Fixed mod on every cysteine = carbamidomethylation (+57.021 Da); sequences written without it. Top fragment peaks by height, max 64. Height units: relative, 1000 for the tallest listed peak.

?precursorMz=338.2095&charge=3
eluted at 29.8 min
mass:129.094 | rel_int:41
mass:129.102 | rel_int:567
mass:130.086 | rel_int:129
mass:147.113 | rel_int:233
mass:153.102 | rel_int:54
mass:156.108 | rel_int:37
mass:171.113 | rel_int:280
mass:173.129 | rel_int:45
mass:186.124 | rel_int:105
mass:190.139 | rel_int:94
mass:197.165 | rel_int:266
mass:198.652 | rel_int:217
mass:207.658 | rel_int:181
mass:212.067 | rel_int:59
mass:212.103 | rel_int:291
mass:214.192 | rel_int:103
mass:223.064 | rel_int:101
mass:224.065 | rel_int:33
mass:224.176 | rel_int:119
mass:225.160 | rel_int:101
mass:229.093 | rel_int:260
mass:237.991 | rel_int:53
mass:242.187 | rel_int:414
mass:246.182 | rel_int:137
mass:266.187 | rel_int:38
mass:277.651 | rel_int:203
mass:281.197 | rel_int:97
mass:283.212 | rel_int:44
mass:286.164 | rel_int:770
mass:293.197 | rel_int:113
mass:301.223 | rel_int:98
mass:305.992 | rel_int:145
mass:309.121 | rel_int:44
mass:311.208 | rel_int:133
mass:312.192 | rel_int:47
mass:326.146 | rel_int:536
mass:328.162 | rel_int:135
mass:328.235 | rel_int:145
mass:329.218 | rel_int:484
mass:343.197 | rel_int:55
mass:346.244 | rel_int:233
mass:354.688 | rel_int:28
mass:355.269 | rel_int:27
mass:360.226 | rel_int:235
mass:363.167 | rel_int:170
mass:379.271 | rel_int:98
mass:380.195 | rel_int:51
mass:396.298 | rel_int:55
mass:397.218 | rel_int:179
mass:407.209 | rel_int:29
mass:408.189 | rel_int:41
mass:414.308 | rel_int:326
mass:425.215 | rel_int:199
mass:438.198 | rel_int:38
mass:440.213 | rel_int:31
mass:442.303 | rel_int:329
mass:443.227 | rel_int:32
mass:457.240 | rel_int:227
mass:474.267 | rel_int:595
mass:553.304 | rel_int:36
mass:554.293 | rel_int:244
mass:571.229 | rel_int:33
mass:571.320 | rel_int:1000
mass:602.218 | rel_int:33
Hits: {"KISIPNNVK": "very high"}
Modifications: none
Chemical formula: C45H81N13O13
Intensity explained: 71%
Protein's organism: Homo sapiens
Order taken from the database: K1-I2
Assignments: 129.102 (y(1)-18), 130.086 (y(1)-17), 147.113 (y(1)), 156.108 (b(3)-18^2+), 212.103 (internal-PN), 214.192 (a(2)), 224.176 (b(2)-18), 225.160 (b(2)-17), 229.093 (internal-NN), 242.187 (b(2)), 246.182 (y(2)), 277.651 (y(5)-17^2+), 286.164 (y(5)^2+), 301.223 (a(3)), 311.208 (b(3)-18), 312.192 (b(3)-17), 326.146 (internal-PNN), 328.162 (internal-NNV), 329.218 (b(3)), 343.197 (y(3)-17), 360.226 (y(3)), 414.308 (a(4)), 425.215 (internal-PNNV), 442.303 (b(4)), 457.240 (y(4)-17), 474.267 (y(4)), 554.293 (y(5)-17), 571.320 (y(5))

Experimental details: Species sampled: Homo sapiens. Proteins were subjected to digestion with trypsin. The experiment used HCD for fragmentation.